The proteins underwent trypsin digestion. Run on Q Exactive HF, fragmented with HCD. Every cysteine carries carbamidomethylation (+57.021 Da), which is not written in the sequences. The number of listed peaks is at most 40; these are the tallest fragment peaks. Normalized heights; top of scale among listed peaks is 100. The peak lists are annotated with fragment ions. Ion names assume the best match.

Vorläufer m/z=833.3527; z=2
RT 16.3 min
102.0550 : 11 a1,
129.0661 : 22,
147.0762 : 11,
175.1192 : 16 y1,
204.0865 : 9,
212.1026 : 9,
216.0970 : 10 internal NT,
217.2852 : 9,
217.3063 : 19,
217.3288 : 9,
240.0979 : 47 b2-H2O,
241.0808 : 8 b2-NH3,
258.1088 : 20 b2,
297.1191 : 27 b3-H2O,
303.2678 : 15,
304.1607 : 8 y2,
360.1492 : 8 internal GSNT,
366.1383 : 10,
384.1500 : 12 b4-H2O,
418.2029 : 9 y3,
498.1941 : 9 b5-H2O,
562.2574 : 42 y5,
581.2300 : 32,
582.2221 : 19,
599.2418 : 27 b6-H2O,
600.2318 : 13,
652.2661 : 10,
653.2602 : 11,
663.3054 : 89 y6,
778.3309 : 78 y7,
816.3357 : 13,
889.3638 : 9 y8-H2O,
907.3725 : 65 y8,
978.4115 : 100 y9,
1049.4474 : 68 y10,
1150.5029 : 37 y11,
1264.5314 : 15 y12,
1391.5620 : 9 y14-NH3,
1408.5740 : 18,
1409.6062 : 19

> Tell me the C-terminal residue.
Arginine (R)

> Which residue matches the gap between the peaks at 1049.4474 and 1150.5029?
For a gap of 101.0555, the match is threonine (T), with residue mass 101.0477.

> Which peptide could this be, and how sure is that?
EQGSNTAAEN[+0.9840]TGSNER
Estimated confidence: 99%

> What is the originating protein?
Tyrosine-protein phosphatase non-receptor type substrate 1 (SIRPA, P78324), residues 355 to 370.